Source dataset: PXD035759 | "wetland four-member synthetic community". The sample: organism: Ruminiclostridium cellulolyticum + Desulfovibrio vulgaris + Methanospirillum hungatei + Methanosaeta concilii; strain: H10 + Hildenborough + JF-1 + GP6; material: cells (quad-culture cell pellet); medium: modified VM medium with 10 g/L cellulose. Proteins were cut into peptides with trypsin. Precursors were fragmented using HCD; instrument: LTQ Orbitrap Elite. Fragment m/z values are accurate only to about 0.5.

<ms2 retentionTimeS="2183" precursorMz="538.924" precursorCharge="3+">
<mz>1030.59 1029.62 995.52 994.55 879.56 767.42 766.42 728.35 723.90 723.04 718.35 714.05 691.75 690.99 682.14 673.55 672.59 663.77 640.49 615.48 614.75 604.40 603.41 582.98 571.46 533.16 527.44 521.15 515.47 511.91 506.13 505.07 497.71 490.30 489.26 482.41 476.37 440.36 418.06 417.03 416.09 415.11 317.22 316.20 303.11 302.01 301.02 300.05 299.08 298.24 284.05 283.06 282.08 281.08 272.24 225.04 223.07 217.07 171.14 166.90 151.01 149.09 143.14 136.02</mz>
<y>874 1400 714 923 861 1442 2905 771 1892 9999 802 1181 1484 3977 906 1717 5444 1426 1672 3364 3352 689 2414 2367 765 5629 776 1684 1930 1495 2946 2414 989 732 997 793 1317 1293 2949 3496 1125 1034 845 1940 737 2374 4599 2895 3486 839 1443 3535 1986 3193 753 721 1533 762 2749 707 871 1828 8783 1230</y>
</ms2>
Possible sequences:
1) GLTDSM(ox)DLYNWRK | 99%
Calculated monoisotopic mass: 1613.7508 Da
Explained intensity: 40%
Backbone bonds with an ion: 9 of 12
Organism: Ruminiclostridium cellulolyticum
Measured neutral mass: 1613.750 Da
Stretches of unproven order: G1-L2, W11-K13
What each peak is: 136.02: Imm-Y, 143.14: a2, 171.14: b2, 272.24: b3, 440.36: y6(2+), 482.41: y11(3+), 489.26: y3, 497.71: y7(2+) or b9-18(2+), 533.16: parent-18(3+), 571.46: y8(2+), 603.41: y4, 604.40: y4+i, 614.75: y9(2+), 672.59: y10(2+), 723.04: y11(2+), 766.42: y5, 767.42: y5+i, 879.56: y6, 994.55: y7, 995.52: y7+i